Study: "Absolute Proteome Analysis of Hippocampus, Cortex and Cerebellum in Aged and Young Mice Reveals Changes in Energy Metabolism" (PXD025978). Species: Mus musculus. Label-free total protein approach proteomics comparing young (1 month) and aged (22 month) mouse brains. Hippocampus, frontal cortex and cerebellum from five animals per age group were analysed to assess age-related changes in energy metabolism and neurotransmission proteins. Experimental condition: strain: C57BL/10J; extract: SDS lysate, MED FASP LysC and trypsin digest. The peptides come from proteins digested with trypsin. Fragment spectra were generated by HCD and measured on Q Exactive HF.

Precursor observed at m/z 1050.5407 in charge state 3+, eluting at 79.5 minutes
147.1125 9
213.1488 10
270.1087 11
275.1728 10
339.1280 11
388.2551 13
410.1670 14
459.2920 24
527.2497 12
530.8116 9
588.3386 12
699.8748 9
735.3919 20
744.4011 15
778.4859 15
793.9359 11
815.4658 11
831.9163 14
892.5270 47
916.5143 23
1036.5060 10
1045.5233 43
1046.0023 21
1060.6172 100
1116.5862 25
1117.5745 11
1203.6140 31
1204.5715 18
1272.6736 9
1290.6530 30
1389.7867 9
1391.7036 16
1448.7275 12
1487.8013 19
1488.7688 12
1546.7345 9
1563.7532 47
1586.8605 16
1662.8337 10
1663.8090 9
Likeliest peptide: KPTPIQLNPAPDGSAVN[+0.9840]GTSSAETNLEALQK 98%
Monoisotopic mass: 3148.5888 Da
Error: +3.6 ppm
Cleavages seen: 17 of 30
From protein: Dual specificity mitogen-activated protein kinase kinase 1 (Map2k1, P31938)
Residues: 5-35
Taxon: Mus musculus
Neutral mass: 3148.600 Da
Ions assigned: 147.1125 y1, 275.1728 y2, 388.2551 y3, 459.2920 y4, 588.3386 y5, 815.4658 y7, 916.5143 y8, 1116.5862 y10, 1203.6140 y11, 1290.6530 y12, 1391.7036 y13, 1448.7275 y14, 1563.7532 y15, 1662.8337 y16, 831.9163 y16++, 778.4859 b7, 892.5270 b8, 1060.6172 b10, 530.8116 b10++, 1487.8013 b15, 744.4011 b15++, 1586.8605 b16, 793.9359 b16++, 1546.7345 y15-NH3, 1036.5060 y21-H2O++, 699.8748 b14-H2O++, 735.3919 b15-H2O++, 270.1087 internal PDG, 527.2497 internal PDGSAV